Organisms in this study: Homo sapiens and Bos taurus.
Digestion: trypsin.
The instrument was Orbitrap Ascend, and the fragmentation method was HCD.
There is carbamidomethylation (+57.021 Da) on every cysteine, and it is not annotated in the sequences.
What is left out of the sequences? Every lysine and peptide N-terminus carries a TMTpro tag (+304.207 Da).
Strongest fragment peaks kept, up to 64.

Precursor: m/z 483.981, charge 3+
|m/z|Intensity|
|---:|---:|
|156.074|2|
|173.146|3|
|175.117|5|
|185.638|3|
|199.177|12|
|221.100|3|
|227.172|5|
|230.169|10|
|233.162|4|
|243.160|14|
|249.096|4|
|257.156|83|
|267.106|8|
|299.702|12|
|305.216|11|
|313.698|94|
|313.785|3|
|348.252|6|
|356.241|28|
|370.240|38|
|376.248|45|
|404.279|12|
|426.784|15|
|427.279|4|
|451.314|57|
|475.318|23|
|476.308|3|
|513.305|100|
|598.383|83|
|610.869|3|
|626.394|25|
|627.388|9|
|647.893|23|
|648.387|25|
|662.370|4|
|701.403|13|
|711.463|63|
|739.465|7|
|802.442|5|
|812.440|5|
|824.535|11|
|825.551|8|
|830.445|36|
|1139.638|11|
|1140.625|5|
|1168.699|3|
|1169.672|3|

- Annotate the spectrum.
  - 199.177: LL-CO internal
- 227.172: LL internal
- 257.156: b2++
- 299.702: y2++
- 313.698: b3++
- 348.252: a1
- 356.241: y3++
- 370.240: b4++
- 376.248: b1
- 426.784: b5++
- 451.314: y1
- 513.305: b2
- 598.383: y2
- 626.394: b3
- 711.463: y3
- 739.465: b4
- 824.535: y4

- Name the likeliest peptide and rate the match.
  AHLLLFK - 85%; AHLILFK - 10%
These differ only by I and L, which have the same mass.